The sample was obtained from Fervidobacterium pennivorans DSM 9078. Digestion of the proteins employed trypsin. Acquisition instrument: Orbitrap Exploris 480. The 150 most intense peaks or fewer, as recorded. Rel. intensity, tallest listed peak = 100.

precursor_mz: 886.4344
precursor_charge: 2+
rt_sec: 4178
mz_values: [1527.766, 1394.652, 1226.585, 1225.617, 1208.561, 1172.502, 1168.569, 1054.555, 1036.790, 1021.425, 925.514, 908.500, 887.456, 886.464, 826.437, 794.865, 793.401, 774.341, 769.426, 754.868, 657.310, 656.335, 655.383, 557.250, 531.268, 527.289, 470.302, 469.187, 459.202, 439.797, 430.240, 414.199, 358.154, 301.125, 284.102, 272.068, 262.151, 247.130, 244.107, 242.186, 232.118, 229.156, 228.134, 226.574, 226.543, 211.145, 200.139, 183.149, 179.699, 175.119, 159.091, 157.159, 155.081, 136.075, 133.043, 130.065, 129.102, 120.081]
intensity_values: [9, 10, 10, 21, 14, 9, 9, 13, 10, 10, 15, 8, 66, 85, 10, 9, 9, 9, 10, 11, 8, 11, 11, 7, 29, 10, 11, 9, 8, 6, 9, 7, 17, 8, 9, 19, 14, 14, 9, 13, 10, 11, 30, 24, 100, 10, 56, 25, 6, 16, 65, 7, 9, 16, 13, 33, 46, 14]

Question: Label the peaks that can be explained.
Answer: y2 at 247.130; b2 at 242.186; b4 at 470.302; b6 at 655.383; b7 at 769.426; b8 at 826.437; b9 at 925.514; b10 at 1054.555; b12 at 1225.617; b9-NH3 at 908.500; b13-NH3 at 1394.652; b14-NH3(2+) at 754.868; internal NGW at 358.154; internal IDNA at 414.199; W immonium at 159.091

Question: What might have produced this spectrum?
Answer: LKIDNANGVENGWNID [firm, 99%]

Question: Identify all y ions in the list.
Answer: y2.

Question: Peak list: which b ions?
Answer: b2, b4, b6, b7, b8, b9, b10 and b12.

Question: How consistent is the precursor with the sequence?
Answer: From the calculated m/z, 886.4341, an error of +0.3 ppm follows.

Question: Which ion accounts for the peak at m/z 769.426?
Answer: At m/z 769.426 the ion is b7, which denotes the first 7 residues (LKIDNAN), charge 1+.